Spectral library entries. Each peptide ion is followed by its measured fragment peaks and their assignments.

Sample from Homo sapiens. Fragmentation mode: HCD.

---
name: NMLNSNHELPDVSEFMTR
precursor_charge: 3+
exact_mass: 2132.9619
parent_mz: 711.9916
ions:
  110.071: 3  # immonium H
  136.075: 4
  153.065: 9
  170.092: 64
  175.118: 5  # y1
  185.091: 4  # internal-PD-CO
  187.107: 4  # internal-VS
  201.067: 3
  213.086: 38  # internal-PD
  218.095: 53  # a2
  229.063: 4  # b2-NH3
  246.090: 38  # b2
  259.139: 3  # y2-NH3
  276.167: 4  # y2
  288.202: 10
  306.989: 9
  312.154: 4  # internal-PDV
  313.023: 17
  342.146: 4  # b3-NH3
  359.173: 25  # b3
  390.177: 3  # y3-NH3
  399.185: 3  # internal-PDVS
  407.204: 14  # y3
  453.178: 3
  468.181: 4  # internal-SNHE
  470.695: 6  # b8^2+
  541.251: 31  # y9^2+
  554.277: 34  # y4
  566.265: 3
  581.265: 10
  582.225: 11
  598.287: 3
  635.346: 3
  678.290: 3
  683.318: 28  # y5
  695.308: 30
  730.842: 5  # y12^2+
  734.200: 4
  770.345: 68  # y6
  772.342: 12
  808.388: 18
  831.382: 4  # y14^2+
  836.323: 4
  869.411: 40  # y7
  880.390: 5
  888.401: 27  # y15^2+
  894.392: 5
  936.430: 15  # y16-NH3^2+
  940.396: 14  # b8
  944.942: 39  # y16^2+
  949.449: 10
  984.435: 18  # y8
  1011.474: 4
  1015.453: 14
  1020.470: 10
  1036.451: 11  # b9-NH3
  1053.472: 34  # b9
  1081.495: 100  # y9
  1084.490: 5
  1095.433: 3
  1194.573: 23  # y10
  1248.524: 4  # b11-NH3
  1323.628: 10  # y11
  1324.603: 6
ID confidence: secure, 99%

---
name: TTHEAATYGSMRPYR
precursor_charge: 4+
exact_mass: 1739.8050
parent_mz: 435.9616
ions:
  110.072: 10  # immonium H
  129.103: 6
  130.087: 5
  136.077: 40  # immonium Y
  147.114: 2
  155.083: 5
  175.108: 2  # a2
  175.121: 9  # y1
  195.090: 2
  203.105: 2  # b2
  208.955: 2
  210.952: 13
  212.949: 6
  237.124: 9
  239.117: 8  # internal-TH
  256.628: 2
  267.111: 5  # internal-HE
  292.149: 5
  322.919: 6
  340.165: 2  # b3
  352.512: 3
  368.160: 5  # internal-THE
  377.523: 2  # y9^3+
  380.934: 5
  401.290: 2
  405.211: 9  # y6^2+
  409.190: 2  # internal-HEAA
  409.721: 2
  415.202: 2
  416.204: 3
  424.715: 5  # y7-H2O^2+
  425.215: 5  # y7-NH3^2+
  431.960: 2
  433.721: 100  # y7^2+
  469.206: 9  # b4
  506.745: 5  # y8-NH3^2+
  507.580: 7
  507.913: 8
  510.232: 2  # b10^2+
  513.919: 3
  515.254: 65  # y8^2+
  540.245: 13  # b5
  541.256: 5
  547.267: 3  # y14^3+
  556.778: 2  # y9-H2O^2+
  557.268: 2  # y9-NH3^2+
  565.779: 34  # y9^2+
  574.316: 2  # y4-NH3
  593.270: 6  # b6-H2O
  601.299: 7  # y10^2+
  603.357: 4
  611.280: 13  # b6
  627.808: 6  # y11-H2O^2+
  636.821: 5  # y11^2+
  659.374: 2
  692.334: 7  # y12-H2O^2+
  694.320: 7  # b7-H2O
  701.340: 2  # y12^2+
  712.333: 7  # b7
  718.381: 6
  775.399: 21
  792.384: 2  # y6-NH3
  849.405: 5  # y7-NH3
  851.278: 2
ID confidence: secure, 99%